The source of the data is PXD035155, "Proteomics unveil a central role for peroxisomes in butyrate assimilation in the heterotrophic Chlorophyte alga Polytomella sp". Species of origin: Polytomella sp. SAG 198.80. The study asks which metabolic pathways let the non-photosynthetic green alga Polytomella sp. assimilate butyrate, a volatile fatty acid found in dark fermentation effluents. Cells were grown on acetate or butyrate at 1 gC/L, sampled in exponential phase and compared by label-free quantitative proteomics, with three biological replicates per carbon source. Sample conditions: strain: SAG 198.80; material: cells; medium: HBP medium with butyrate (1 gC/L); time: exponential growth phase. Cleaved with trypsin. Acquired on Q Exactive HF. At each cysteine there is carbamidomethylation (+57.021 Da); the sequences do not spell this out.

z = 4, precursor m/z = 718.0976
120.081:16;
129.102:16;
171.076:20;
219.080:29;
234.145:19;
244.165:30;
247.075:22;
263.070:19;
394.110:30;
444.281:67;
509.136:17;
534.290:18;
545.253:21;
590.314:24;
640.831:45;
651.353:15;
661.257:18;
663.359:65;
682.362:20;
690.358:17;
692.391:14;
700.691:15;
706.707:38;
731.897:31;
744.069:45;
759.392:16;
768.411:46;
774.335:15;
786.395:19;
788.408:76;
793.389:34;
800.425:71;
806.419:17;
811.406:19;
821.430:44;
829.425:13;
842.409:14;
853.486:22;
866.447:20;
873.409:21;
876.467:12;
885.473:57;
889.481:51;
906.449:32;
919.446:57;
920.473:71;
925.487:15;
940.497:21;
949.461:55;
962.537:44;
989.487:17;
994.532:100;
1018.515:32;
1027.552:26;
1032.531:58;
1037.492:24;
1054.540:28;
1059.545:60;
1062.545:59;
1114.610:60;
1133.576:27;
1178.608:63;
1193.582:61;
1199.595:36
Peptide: DMM(ox)DMLEFAGLHGVKPM(ox)IETFPLSK
Chance of being right: 0.65
Competing matches: DM(ox)MDMLEFAGLHGVKPM(ox)IETFPLSK (0.30)
Same sequence; the site is what is uncertain.
Protein: Enoyl reductase (ER) domain-containing protein (PPAR00522_LOCUS15430, A0A7S0VAU5)
Location: 375-399
Precursor neutral mass: 2868.361 Da
Peak labels (best match):
  234.145 y2
  444.281 y4
  692.391 y6
  821.430 y7
  1178.608 y10
  731.897 y13^2+
  800.425 y14^2+
  885.473 y16^2+
  994.532 y18^2+
  663.359 y18^3+
  744.069 y20^3+
  247.075 b2
  394.110 b3
  509.136 b4
  129.102 y1-18
  1114.610 y10-64
  853.486 y16-64^2+
  876.467 y16-18^2+
  962.537 y18-64^2+
  219.080 a2
  120.081 immonium F